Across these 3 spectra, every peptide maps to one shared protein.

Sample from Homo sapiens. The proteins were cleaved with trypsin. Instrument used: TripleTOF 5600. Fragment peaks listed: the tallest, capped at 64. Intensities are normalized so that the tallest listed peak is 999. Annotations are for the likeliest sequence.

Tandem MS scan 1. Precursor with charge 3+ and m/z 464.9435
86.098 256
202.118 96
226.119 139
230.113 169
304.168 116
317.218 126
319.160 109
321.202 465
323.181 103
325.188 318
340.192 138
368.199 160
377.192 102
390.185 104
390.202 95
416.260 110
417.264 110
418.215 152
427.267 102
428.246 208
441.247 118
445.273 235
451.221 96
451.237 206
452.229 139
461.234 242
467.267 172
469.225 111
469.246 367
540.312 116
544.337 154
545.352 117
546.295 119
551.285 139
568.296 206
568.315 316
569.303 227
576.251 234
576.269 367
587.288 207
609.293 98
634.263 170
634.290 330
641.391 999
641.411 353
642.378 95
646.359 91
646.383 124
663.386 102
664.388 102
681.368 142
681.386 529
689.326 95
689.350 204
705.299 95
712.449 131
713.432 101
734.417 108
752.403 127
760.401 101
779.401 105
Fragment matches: 317.218 [y3+]; 445.273 [y4+]; 544.337 [y5+]; 641.391 [y6+]; 321.202 [y6++]; 712.449 [y7+]; 646.383 [y13++]; 469.246 [b5+]; 568.315 [b6+]; 681.386 [b7+]; 427.267 [y4-H2O+]; 428.246 [y4-NH3+]; 451.237 [b5-H2O+]; 551.285 [b6-NH3+]; 663.386 [b7-H2O+]; 734.417 [b8-H2O+]; 540.312 [a6+]; 325.188 [int(PVQ)]; 86.098 [immonium L/I]
Possible sequences:
1. TPNGVVLAPVQLGK | 0.99

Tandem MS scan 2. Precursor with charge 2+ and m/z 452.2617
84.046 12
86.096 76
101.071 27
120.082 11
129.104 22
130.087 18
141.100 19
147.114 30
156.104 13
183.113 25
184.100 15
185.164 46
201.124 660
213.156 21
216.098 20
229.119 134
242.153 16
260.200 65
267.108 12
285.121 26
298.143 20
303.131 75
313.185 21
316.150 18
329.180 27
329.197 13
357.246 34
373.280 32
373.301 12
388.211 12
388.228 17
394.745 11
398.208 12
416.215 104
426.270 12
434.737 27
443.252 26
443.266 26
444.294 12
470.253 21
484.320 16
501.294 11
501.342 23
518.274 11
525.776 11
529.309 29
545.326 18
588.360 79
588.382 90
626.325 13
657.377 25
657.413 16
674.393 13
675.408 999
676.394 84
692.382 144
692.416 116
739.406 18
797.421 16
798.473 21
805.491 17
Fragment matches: 147.114 [y1+]; 260.200 [y2+]; 373.280 [y3+]; 501.342 [y4+]; 588.382 [y5+]; 675.408 [y6+]; 394.745 [y7++]; 229.119 [b2+]; 316.150 [b3+]; 129.104 [y1-H2O+]; 130.087 [y1-NH3+]; 484.320 [y4-NH3+]; 329.197 [y6-H2O++]; 298.143 [b3-H2O+]; 626.325 [b6-H2O+]; 739.406 [b7-H2O+]; 201.124 [a2+]; 443.252 [prec-H2O++]; 216.098 [int(SQ)]; 242.153 [int(QL)]; 285.121 [int(SSQ-H2O)]; 303.131 [int(SSQ)]; 416.215 [int(LSSQ)]; 84.046 [immonium Q-NH3]; 86.096 [immonium L/I]; 101.071 [immonium Q]
Possible sequences:
1. DLSSQLLK | 0.99

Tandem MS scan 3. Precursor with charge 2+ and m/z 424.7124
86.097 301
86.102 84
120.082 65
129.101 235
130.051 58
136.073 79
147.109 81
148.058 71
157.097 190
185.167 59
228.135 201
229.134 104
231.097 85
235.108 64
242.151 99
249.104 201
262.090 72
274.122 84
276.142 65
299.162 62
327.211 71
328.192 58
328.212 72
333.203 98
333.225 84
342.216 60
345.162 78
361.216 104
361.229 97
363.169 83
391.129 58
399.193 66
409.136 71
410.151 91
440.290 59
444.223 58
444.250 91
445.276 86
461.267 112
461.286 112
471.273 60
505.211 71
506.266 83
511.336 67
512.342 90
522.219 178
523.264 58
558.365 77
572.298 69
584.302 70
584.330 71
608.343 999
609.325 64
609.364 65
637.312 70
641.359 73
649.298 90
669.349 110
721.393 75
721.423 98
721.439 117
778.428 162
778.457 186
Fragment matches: 148.058 [y1+]; 249.104 [y2+]; 409.136 [y3+]; 522.219 [y4+]; 157.097 [b2+]; 228.135 [b3+]; 440.290 [b5+]; 130.051 [y1-H2O+]; 231.097 [y2-H2O+]; 391.129 [y3-H2O+]; 129.101 [a2+]; 444.223 [int(AVLC[+57.0215])]; 86.097 [immonium L/I]
Possible sequences:
1. GVAVLC[+57.0215]TE | 0.99

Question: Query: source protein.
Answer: Cytoplasmic dynein 1 heavy chain 1 (DYNC1H1, Q14204).